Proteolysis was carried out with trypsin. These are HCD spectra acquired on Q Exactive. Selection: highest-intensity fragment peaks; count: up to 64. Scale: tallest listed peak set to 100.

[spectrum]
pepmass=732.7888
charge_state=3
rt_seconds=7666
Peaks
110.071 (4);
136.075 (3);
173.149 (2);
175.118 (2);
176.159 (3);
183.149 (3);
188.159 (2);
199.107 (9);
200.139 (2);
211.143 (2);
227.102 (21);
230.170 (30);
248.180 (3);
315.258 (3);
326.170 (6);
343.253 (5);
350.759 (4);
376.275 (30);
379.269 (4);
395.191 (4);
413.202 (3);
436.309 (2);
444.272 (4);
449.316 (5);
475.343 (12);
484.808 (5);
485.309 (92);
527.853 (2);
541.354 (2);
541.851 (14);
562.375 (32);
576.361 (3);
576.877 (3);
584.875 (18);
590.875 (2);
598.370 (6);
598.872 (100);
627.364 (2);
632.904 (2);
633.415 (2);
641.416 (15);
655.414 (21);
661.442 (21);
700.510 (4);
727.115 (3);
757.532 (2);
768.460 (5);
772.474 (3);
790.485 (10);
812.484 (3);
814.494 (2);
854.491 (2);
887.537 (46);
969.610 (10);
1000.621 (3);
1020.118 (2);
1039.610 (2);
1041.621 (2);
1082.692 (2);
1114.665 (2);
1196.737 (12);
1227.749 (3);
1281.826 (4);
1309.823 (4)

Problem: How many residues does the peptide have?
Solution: 14 residues.

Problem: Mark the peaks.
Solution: 376.275 y1, 475.343 y2, 562.375 y3, 661.442 y4, 790.485 y5, 887.537 y6, 444.272 y6 2+, 1000.621 y7, 1114.665 y8, 1227.749 y9, 343.253 b1, 700.510 b2, 350.759 b2 2+, 757.532 b3, 379.269 b3 2+, 969.610 b5, 485.309 b5 2+, 1082.692 b6, 541.851 b6 2+, 1196.737 b7, 598.872 b7 2+, 1309.823 b8, 655.414 b8 2+, 768.460 b10 2+, 772.474 y5-H2O, 315.258 a1, 1281.826 a8, 727.115 prec-NH3 3+, 183.149 internal LP-CO, 199.107 internal PE-CO, 211.143 internal LP, 227.102 internal PE, 326.170 internal PDI, 413.202 internal PEVS, 627.364 internal K(tmt)GPD, 230.170 tag ion

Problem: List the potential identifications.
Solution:
#1 (tmt)-LK(tmt)GPDINLPEVSVK(tmt) - confident, 99%

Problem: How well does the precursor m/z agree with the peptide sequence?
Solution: m/z calculated: 732.7905. Resulting error: -2.4 ppm.

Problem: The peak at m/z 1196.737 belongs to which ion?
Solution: At m/z 1196.737 the ion is b7, which denotes the first 7 residues (LKGPDIN), charge 1+.

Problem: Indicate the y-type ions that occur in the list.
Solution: y1, y2, y3, y4, y5, y6, y7, y8 and y9.